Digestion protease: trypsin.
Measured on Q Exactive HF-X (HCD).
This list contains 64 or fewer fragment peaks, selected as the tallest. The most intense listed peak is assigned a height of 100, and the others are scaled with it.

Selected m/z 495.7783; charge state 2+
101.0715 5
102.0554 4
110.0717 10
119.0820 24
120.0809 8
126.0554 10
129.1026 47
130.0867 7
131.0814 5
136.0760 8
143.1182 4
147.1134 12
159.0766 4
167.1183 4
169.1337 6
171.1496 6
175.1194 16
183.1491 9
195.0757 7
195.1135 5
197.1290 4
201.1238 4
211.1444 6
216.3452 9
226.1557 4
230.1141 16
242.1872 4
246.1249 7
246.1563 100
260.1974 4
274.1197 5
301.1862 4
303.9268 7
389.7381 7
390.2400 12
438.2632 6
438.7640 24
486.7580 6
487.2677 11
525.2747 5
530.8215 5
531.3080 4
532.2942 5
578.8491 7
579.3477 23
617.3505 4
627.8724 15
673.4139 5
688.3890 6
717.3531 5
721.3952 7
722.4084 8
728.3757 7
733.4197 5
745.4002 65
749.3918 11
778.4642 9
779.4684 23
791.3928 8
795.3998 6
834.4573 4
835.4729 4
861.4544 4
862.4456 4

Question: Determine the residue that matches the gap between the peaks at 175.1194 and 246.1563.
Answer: Peak-to-peak difference 71.0369; matches alanine (A), residue mass 71.0371.

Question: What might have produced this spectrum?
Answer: RFQVVDAR, very likely

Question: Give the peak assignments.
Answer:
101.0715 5 immonium Q
102.0554 4 ?
110.0717 10 ?
119.0820 24 ?
120.0809 8 immonium F
126.0554 10 ?
129.1026 47 ?
130.0867 7 ?
131.0814 5 ?
136.0760 8 ?
143.1182 4 ?
147.1134 12 ?
159.0766 4 ?
167.1183 4 ?
169.1337 6 ?
171.1496 6 ?
175.1194 16 y1
183.1491 9 ?
195.0757 7 ?
195.1135 5 ?
197.1290 4 ?
201.1238 4 ?
211.1444 6 ?
216.3452 9 ?
226.1557 4 ?
230.1141 16 ?
242.1872 4 ?
246.1249 7 ?
246.1563 100 y2
260.1974 4 ?
274.1197 5 ?
301.1862 4 ?
303.9268 7 ?
389.7381 7 ?
390.2400 12 ?
438.2632 6 ?
438.7640 24 ?
486.7580 6 ?
487.2677 11 p-17(2+)
525.2747 5 ?
530.8215 5 ?
531.3080 4 b4
532.2942 5 ?
578.8491 7 ?
579.3477 23 ?
617.3505 4 ?
627.8724 15 ?
673.4139 5 ?
688.3890 6 ?
717.3531 5 ?
721.3952 7 ?
722.4084 8 ?
728.3757 7 b6-17
733.4197 5 ?
745.4002 65 b6
749.3918 11 ?
778.4642 9 ?
779.4684 23 ?
791.3928 8 ?
795.3998 6 ?
834.4573 4 y7
835.4729 4 ?
861.4544 4 ?
862.4456 4 ?